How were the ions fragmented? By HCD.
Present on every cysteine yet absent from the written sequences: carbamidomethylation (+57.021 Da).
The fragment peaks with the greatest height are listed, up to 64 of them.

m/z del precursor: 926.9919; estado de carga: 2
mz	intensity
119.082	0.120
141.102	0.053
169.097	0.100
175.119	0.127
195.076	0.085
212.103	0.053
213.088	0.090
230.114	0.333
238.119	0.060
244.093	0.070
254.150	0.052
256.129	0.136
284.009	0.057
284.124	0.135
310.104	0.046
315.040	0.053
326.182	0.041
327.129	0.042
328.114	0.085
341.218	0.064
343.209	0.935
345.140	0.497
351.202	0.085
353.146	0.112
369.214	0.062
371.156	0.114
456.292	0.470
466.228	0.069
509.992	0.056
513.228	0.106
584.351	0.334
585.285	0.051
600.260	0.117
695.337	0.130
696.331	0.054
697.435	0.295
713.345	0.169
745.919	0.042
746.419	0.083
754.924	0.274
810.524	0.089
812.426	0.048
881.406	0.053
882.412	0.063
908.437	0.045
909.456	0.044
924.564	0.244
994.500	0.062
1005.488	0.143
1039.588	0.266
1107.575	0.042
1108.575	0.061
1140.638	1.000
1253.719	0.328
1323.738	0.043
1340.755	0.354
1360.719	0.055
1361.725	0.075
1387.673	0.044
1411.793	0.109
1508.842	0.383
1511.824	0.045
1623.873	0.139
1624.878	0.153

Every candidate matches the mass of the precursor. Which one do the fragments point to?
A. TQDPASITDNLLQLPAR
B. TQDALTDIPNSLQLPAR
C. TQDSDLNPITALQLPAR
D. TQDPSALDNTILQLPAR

Chosen: A (TQDPASITDNLLQLPAR). Matching the b and y ions to the spectrum gives 20 for A, 11 for B, 11 for C and 17 for D.

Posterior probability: 0.99
Peak annotations:
| m/z | ion |
|---|---|
| 1140.638 | y10 |
| 343.209 | y3 |
| 345.140 | b3 |
| 456.292 | y4 |
| 1508.842 | y14 |
| 1340.755 | y12 |
| 584.351 | y5 |
| 230.114 | b2 |
| 1253.719 | y11 |
| 697.435 | y6 |
| 754.924 | y14++ |
| 1039.588 | y9 |
| 924.564 | y8 |
| 713.345 | b7 |
| 1624.878 | y15 isotope |
| 1623.873 | y15 |
| 256.129 | internal PAS |
| 284.124 | internal DPA |
| 695.337 | b7-H2O |
| 175.119 | y1 |
| 600.260 | b6 |
| 371.156 | internal DPAS |
| 1411.793 | y13 |
| 513.228 | b5 |
| 169.097 | internal PA |
| 213.088 | b2-NH3 |
| 810.524 | y7 |
| 328.114 | b3-NH3 |
| 244.093 | internal QD |
| 341.218 | internal NLL |
| 369.214 | internal PASI |
| 238.119 | internal PAS-H2O |
| 141.102 | internal PA-CO |
| 212.103 | b2-H2O |
| 585.285 | internal PASITD |
| 327.129 | b3-H2O |
| 745.919 | y14-H2O++ |
| 326.182 | y3-NH3 |